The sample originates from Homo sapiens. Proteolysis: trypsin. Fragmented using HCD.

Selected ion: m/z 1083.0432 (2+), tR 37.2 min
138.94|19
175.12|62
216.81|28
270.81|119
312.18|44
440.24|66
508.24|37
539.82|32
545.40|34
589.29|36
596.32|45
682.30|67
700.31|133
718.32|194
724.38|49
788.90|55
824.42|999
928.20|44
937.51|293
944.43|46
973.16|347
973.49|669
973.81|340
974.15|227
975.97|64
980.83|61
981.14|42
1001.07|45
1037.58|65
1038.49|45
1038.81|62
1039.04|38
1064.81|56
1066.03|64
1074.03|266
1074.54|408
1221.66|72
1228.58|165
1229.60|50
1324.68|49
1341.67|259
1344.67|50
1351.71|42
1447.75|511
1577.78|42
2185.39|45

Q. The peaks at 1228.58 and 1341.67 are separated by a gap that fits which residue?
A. The spacing of 113.09 matches leucine or isoleucine (L/I), whose residue mass is 113.08.

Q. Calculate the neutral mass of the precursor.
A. 2164.072 Da, which is the difference m/z − 1.00728 multiplied by 2.

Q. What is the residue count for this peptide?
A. 20 residues in total.

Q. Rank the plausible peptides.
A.
1) LTGSTEEPQ(+0.98)GQVLPMGVQHR (98%)

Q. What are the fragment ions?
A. 175.12 is y_1 | 312.18 is y_2 | 440.24 is y_3 | 596.32 is y_5 | 824.42 is y_7 | 937.51 is y_8 | 1221.66 is y_11 | 1447.75 is y_13 | 724.38 is y_13^2 | 788.90 is y_14^2 | 975.97 is y_18^2 | 589.29 is b_6 | 718.32 is b_7 | 944.43 is b_9 | 1228.58 is b_12 | 1341.67 is b_13 | 700.31 is b_7-18 | 1074.03 is parent-18^2 | 1074.54 is parent-17^2

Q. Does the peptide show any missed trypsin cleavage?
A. It has none.

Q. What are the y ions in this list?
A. y1, y2, y3, y5, y7, y8, y11, y13, y14 and y18.

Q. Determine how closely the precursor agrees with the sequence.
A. That is an error of +6.3 ppm, since the calculated m/z is 1083.0364.